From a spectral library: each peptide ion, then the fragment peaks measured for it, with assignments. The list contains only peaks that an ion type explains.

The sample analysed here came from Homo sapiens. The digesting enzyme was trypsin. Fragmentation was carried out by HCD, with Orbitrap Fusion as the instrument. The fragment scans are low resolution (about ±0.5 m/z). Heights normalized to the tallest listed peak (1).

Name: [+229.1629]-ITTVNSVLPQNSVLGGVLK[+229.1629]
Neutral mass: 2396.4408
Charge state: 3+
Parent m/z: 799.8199
- MZ=315.3; abundance=0.148; annotation=a1
- MZ=343.3; abundance=0.269; annotation=b1
- MZ=376.4; abundance=0.861; annotation=y1
- MZ=489.4; abundance=0.402; annotation=y2
- MZ=545.3; abundance=0.160; annotation=b3
- MZ=588.6; abundance=0.173; annotation=y3
- MZ=645.6; abundance=0.546; annotation=y4
- MZ=671.2; abundance=0.165; annotation=y11^2
- MZ=702.6; abundance=0.837; annotation=y5
- MZ=703.5; abundance=0.208; annotation=y5 M+1
- MZ=758.5; abundance=0.371; annotation=b5
- MZ=811.6; abundance=0.141; annotation=y14-H2O^2
- MZ=815.7; abundance=0.949; annotation=y6
- MZ=816.7; abundance=0.282; annotation=y6 M+1
- MZ=827.7; abundance=0.388; annotation=b6-H2O
- MZ=845.6; abundance=0.537; annotation=b6
- MZ=846.6; abundance=0.220; annotation=b6 M+1
- MZ=916.7; abundance=0.181; annotation=a7
- MZ=926.6; abundance=0.207; annotation=b7-H2O
- MZ=944.7; abundance=0.948; annotation=b7
- MZ=945.6; abundance=0.255; annotation=b7 M+1
- MZ=1001.8; abundance=0.148; annotation=y8
- MZ=1039.7; abundance=0.160; annotation=b8-H2O
- MZ=1057.8; abundance=1.000; annotation=b8
- MZ=1058.8; abundance=0.531; annotation=b8 M+1
- MZ=1341.0; abundance=0.203; annotation=y11
END
How sure: 99%

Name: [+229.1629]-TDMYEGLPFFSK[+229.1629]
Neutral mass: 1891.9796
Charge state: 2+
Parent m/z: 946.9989
- MZ=376.3; abundance=0.711; annotation=y1
- MZ=446.3; abundance=0.521; annotation=b2
- MZ=463.5; abundance=0.355; annotation=y2
- MZ=577.3; abundance=0.368; annotation=b3
- MZ=610.5; abundance=0.540; annotation=y3
- MZ=712.4; abundance=0.203; annotation=a4
- MZ=740.4; abundance=0.277; annotation=b4
- MZ=841.4; abundance=0.173; annotation=a5
- MZ=854.7; abundance=1.000; annotation=y5
- MZ=869.5; abundance=0.310; annotation=b5
- MZ=926.6; abundance=0.569; annotation=b6
- MZ=1011.6; abundance=0.506; annotation=a7
- MZ=1039.6; abundance=0.584; annotation=b7
- MZ=1153.8; abundance=0.185; annotation=y8
- MZ=1447.9; abundance=0.163; annotation=y10
END
How sure: 99%

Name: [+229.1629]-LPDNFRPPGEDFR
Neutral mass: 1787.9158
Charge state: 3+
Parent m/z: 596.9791
- MZ=158.2; abundance=0.052; annotation=y1-NH3
- MZ=175.2; abundance=0.148; annotation=y1
- MZ=305.3; abundance=0.065; annotation=y2-NH3
- MZ=315.4; abundance=0.134; annotation=a1
- MZ=322.3; abundance=1.000; annotation=y2
- MZ=343.3; abundance=0.242; annotation=b1
- MZ=409.3; abundance=0.045; annotation=y7^2
- MZ=487.1; abundance=0.107; annotation=b6^2
- MZ=555.4; abundance=0.151; annotation=b3
- MZ=556.5; abundance=0.039; annotation=b3 M+1
- MZ=617.8; abundance=0.113; annotation=y10^2
- MZ=669.5; abundance=0.110; annotation=b4
- MZ=677.0; abundance=0.047; annotation=b10^2
- MZ=720.4; abundance=0.054; annotation=y6
- MZ=723.9; abundance=0.073; annotation=y12^2
- MZ=734.6; abundance=0.587; annotation=b11^2
- MZ=817.6; abundance=0.386; annotation=y7
- MZ=818.5; abundance=0.073; annotation=y7 M+1
END
How sure: 99%

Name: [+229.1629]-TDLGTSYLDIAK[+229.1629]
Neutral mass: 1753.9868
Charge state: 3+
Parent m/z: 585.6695
- MZ=376.3; abundance=1.000; annotation=y1
- MZ=377.4; abundance=0.185; annotation=y1 M+1
- MZ=446.4; abundance=0.256; annotation=b2
- MZ=447.4; abundance=0.977; annotation=y2
- MZ=448.3; abundance=0.203; annotation=y2 M+1
- MZ=484.5; abundance=0.134; annotation=b7^2
- MZ=542.5; abundance=0.170; annotation=y3-H2O
- MZ=559.5; abundance=0.126; annotation=b3
- MZ=560.5; abundance=0.389; annotation=y3
- MZ=616.5; abundance=0.172; annotation=b4
- MZ=675.5; abundance=0.560; annotation=y4
- MZ=676.6; abundance=0.156; annotation=y4 M+1
- MZ=699.5; abundance=0.180; annotation=b5-H2O
- MZ=717.6; abundance=0.197; annotation=b5
- MZ=786.6; abundance=0.460; annotation=b6-H2O
- MZ=804.6; abundance=0.465; annotation=b6
- MZ=805.5; abundance=0.133; annotation=b6 M+1
- MZ=967.6; abundance=0.264; annotation=b7
- MZ=968.7; abundance=0.203; annotation=b7 M+1
- MZ=1195.8; abundance=0.298; annotation=b9
END
How sure: 99%

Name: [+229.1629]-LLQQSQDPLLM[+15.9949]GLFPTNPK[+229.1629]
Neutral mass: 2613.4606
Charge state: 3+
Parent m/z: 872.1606
- MZ=376.4; abundance=0.356; annotation=y1
- MZ=456.4; abundance=0.189; annotation=b2 or y2-NH3
- MZ=473.3; abundance=0.599; annotation=y2
- MZ=474.4; abundance=0.174; annotation=y2 M+1
- MZ=587.4; abundance=0.157; annotation=y3
- MZ=712.6; abundance=0.228; annotation=b4
- MZ=785.6; abundance=1.000; annotation=y5
- MZ=786.4; abundance=0.199; annotation=y5 M+1
- MZ=799.7; abundance=0.200; annotation=b5
- MZ=914.6; abundance=0.108; annotation=y6-H2O
- MZ=927.8; abundance=0.192; annotation=b6
- MZ=928.6; abundance=0.106; annotation=b6 M+1
- MZ=932.6; abundance=0.424; annotation=y6
- MZ=933.7; abundance=0.134; annotation=y6 M+1
- MZ=1042.8; abundance=0.595; annotation=b7
- MZ=1045.5; abundance=0.112; annotation=y7
- MZ=1102.7; abundance=0.152; annotation=y8
- MZ=1252.9; abundance=0.202; annotation=b9
- MZ=1253.8; abundance=0.104; annotation=b9 M+1
END
How sure: 99%